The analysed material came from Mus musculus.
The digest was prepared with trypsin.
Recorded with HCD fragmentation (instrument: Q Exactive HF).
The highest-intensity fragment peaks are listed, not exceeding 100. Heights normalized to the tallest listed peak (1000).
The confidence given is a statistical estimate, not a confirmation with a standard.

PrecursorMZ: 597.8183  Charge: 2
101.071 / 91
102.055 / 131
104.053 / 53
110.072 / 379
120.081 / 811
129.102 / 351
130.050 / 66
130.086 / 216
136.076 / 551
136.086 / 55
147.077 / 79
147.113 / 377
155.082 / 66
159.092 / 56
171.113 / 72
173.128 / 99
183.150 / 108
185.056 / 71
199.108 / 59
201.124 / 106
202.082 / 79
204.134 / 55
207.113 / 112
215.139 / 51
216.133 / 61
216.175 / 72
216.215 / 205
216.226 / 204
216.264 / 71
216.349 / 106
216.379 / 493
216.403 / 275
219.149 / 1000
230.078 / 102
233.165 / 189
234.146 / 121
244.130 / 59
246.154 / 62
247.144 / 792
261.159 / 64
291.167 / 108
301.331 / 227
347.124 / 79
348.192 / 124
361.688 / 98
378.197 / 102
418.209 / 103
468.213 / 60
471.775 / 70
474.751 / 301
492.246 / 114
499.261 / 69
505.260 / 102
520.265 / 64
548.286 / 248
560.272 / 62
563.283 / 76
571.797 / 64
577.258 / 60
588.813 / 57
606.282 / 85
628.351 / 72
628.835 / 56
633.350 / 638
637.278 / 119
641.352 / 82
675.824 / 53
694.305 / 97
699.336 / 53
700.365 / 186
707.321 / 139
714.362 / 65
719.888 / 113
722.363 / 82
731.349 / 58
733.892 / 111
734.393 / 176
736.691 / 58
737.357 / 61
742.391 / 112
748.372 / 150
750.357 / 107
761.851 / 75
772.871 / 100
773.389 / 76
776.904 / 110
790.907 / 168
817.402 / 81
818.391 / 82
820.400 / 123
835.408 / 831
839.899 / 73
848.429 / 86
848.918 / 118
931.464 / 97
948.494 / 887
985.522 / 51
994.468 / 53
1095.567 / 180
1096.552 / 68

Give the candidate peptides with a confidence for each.
- VFISDIRNCK	high

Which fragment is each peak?
120.081: immonium F
129.102: y1-H2O
130.086: y1-NH3
147.113: y1
173.128: internal-IS-CO
201.124: internal-IS
219.149: a2
233.165: internal-FI-CO
247.144: b2
261.159: internal-FI
348.192: internal-FIS
418.209: y7^2
474.751: y8^2
499.261: internal-DIRN
520.265: y4
548.286: y9^2
588.813: parent-H2O^2
633.350: y5
731.349: y6-NH3
748.372: y6
817.402: y7-H2O
835.408: y7
931.464: y8-NH3
948.494: y8
1095.567: y9